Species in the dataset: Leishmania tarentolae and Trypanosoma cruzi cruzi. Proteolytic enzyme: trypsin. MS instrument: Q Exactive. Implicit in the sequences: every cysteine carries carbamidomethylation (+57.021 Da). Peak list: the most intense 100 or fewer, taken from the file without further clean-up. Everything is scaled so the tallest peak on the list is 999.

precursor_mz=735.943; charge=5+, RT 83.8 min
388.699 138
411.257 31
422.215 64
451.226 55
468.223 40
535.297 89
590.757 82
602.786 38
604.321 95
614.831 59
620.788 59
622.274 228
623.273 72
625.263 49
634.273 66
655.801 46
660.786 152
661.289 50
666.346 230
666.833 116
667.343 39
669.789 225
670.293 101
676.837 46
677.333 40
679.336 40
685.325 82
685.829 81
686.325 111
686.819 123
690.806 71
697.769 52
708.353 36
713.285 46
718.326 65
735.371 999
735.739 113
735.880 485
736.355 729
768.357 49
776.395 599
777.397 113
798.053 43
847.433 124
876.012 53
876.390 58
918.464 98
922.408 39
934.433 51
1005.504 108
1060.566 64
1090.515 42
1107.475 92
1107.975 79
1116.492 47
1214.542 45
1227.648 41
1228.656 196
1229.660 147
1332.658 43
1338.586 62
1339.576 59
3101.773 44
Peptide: KGHPSPSGADMDSAPPSSHAESTPVGGESAAPIDFER 0.90
Modifications: none; Molecular formula: C154H235N45O58S; Bond coverage: 16 of 36; Source protein: Uncharacterized protein (C4B63_23g41, A0A2V2VHK7); Protein positions: 65-101; Neutral mass: 3674.679 Da
Matched peaks:
| m/z | ion |
|---|---|
| 776.40 | y6 |
| 669.79 | b14 2+ |
| 660.79 | b14-H2O 2+ |
| 388.70 | y6 2+ |
| 847.43 | y7 |
| 777.40 | y6 M+1 |
| 686.33 | y20 3+ |
| 1005.50 | y9 |
| 670.29 | b14 2+ M+1 |
| 918.46 | y8 |
| 604.32 | b6 |
| 1107.48 | b23-H2O 2+ |
| 590.76 | b12 2+ |
| 1107.98 | b23-H2O 2+ M+1 |
| 634.27 | b13 2+ |
| 718.33 | b15 2+ |
| 1338.59 | b14 |
| 451.23 | y3 |
| 934.43 | b10 |
| 661.29 | b14-H2O 2+ M+1 |
| 625.26 | b13-H2O 2+ |
| 1116.49 | b23 2+ |
| 1214.54 | b25 2+ |
| 679.34 | y5 |
| 922.41 | b19 2+ |